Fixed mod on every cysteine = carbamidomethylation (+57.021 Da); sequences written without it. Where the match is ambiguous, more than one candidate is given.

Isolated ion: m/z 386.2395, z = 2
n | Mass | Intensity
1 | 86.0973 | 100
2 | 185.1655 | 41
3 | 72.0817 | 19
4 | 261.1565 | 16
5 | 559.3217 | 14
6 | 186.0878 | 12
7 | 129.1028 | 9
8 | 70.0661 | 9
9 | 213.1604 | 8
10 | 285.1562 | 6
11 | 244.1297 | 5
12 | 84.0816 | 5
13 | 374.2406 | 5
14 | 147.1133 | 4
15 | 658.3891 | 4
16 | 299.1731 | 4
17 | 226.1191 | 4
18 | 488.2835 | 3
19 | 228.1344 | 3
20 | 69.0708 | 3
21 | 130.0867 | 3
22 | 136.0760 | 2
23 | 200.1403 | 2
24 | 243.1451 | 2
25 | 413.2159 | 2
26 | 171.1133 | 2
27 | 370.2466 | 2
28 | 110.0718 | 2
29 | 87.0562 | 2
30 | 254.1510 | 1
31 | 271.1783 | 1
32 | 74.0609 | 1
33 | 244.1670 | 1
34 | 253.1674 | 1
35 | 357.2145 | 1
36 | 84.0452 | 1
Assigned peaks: 147.1133 [y1 +K], 261.1565 [y2 +N], 374.2406 [y3 +I], 488.2835 [y4 +N], 559.3217 [y5 +A], 658.3891 [y6 +V], 213.1604 [b2 +IV], 129.1028 [y1-H2O], 130.0867 [y1-NH3], 243.1451 [y2-H2O], 244.1297 [y2-NH3], 357.2145 [y3-NH3], 185.1655 [a2], 171.1133 [VA internal], 186.0878 [AN internal], 200.1403 [NI-CO internal], 228.1344 [NI internal], 285.1562 [VAN internal], 299.1731 [ANI internal], 413.2159 [ANIN internal], 72.0817 [Imm-V], 84.0816 [Imm-K-NH3], 86.0973 [Imm-L/I], 87.0562 [Imm-N]
Putative peptide: IVANINK (0.99)
PTMs: none | Elemental formula: C34H62N10O10 | Error: -0.8 ppm | Bonds covered: 6 of 6 | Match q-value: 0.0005 | Source protein: Mitochondrial thiamine pyrophosphate carrier 1 (FUG_LOCUS179158, A0A4E9DCS1) | Location: 418-424 | Neutral mass: 770.464 Da | Residues the ladder does not order: none

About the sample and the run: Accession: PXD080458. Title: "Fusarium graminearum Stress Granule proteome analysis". Derived from Fusarium graminearum. The sample: extract: stress granule-enriched fraction. The protein sample was treated with trypsin for digestion. Measured on Q Exactive.